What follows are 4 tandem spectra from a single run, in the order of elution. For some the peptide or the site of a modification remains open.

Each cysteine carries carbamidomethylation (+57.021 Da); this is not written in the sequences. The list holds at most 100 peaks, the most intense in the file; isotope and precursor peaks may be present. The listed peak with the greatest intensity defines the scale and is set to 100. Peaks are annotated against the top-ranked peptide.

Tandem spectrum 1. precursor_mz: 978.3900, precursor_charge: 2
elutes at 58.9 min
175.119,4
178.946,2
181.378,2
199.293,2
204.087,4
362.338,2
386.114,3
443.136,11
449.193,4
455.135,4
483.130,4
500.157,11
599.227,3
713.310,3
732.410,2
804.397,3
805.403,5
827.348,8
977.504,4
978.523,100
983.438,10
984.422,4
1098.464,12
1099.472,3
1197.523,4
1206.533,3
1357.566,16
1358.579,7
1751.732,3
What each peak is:
175.119,y1 +R
449.193,y3 +NC
713.310,y5 +TY
827.348,y6 +N
983.438,y8 +GV
1098.464,y9 +D
1197.523,y10 +V
1357.566,y11 +C
386.114,b3 +CQN(-17.03)
443.136,b4 +G
500.157,b5 +G
599.227,b6 +V
483.130,b5-NH3
1099.472,y9 iso1
1358.579,y11 iso1
Possible peptides:
#1 CQN(-17.03)GGVCVDGVNTYNCR - 40%
#2 CQ(-17.03)NGGVCVDGVNTYNCR - 35%
Too few site-determining ions to place the modification firmly.

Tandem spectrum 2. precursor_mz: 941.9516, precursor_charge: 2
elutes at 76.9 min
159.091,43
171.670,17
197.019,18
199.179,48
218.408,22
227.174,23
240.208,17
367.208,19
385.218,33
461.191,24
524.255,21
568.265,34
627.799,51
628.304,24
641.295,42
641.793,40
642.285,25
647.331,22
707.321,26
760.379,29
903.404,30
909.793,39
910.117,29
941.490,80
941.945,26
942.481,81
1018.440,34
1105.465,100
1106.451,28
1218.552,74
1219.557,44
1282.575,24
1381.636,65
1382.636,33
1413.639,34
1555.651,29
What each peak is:
385.218,y3 +HTK
903.404,y9
1018.440,y10 +D
1105.465,y11 +S
1218.552,y12 +L
227.174,b2 +LL
367.208,y3-H2O
647.331,b6-H2O
199.179,a2
941.945,parent^2
1219.557,y12 iso1
Possible peptides:
#1 LLTSSYLSDSGSTGEHTK - 90%

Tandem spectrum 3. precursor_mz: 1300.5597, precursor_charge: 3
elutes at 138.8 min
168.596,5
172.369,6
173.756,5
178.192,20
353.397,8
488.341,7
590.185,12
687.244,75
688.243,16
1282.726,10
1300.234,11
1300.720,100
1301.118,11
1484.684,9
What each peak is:
590.185,y5
687.244,y6 +P
1484.684,b12
1300.234,parent^3
688.243,y6 iso1
Possible peptides:
#1 FWHDSEEVLGHFPYPDPSQWTDEELGIPPDDED isolated at M+1 - 60%

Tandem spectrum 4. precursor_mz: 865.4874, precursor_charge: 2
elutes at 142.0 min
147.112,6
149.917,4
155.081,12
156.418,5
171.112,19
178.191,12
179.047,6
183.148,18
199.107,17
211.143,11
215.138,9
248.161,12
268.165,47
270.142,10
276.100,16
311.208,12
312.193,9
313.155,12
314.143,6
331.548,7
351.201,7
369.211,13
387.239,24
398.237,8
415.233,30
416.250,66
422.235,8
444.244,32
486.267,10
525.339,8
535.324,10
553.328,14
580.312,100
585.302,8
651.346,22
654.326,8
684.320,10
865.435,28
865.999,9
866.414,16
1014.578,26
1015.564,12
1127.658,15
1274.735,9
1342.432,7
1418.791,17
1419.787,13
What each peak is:
147.112,y1 +K
248.161,y2 +T
416.250,y4 +PA
1014.578,y10
1127.658,y11 +L
1274.735,y12 +F
1418.791,y14 +GS
199.107,b2 +TP
312.193,b3 +I
369.211,b4 +G
398.237,y4-H2O
351.201,b4-H2O
585.302,b6-H2O
171.112,a2
268.165,internal PIG
1419.787,y14 iso1
Possible peptides:
#1 TPIGSFLGS(+27.99)LSLLPATK - 45%
#2 TPIGSFLGSLS(+27.99)LLPATK - 45%
Too few site-determining ions to place the modification firmly.

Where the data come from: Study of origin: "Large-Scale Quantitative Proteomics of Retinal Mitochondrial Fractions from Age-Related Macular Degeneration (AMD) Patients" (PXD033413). Organism: Homo sapiens. Sample conditions: material: retinal pigment epithelium, organelle-enriched fraction; clinical group: early AMD (Minnesota Grading System stage 2). Proteins were cut into peptides with trypsin. What were the spectra measured on? Orbitrap Fusion Lumos.